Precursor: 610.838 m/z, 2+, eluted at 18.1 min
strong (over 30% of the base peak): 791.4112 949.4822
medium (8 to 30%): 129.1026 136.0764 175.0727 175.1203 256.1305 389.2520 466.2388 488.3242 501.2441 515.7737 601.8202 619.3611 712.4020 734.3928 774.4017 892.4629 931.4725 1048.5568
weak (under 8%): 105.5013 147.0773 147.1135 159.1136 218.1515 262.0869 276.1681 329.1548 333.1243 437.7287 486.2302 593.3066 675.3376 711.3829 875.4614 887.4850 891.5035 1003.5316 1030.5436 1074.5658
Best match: RVDDLLYQAK (90%)
Modifications: none; Explained intensity: 14%; Protein match: Stage 0 sporulation protein A homolog (DEACI_2888, A0A8S0VXV7); Neutral mass: 1219.661 Da
Fragment assignments: {"y(1)-H2O": 129.10, "b(6)": 712.40, "Imm-Y": 136.08, "y(1)": 147.11, "b(7)": 875.46, "y(2)": 218.15, "b(8)": 1003.53, "b(4)": 486.23, "b(9)": 1074.57}
Probably co-isolated: SSVGTGDMVLTR (2+, m/z 611.81): b(2) 175.07, y(1) 175.12, y(2) 276.17, y(3) 389.25, y(4) 488.32, y(5) 619.36, y(6) 734.39, y(7) 791.41, y(8) 892.46, y(9) 949.48, y(10) 1048.56

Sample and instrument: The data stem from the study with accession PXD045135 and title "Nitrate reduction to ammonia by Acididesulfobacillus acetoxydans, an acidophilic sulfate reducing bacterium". The sample was sourced from Acididesulfobacillus acetoxydans. Sample conditions: strain: DSM 29876; material: cells; medium: anoxic basal medium with glycerol and yeast extract; time: mid-exponential phase; treatment: sulfate as electron acceptor (20 mM sulfate). Proteins were proteolysed with trypsin. Fragmentation: HCD; instrument: Orbitrap Exploris 480.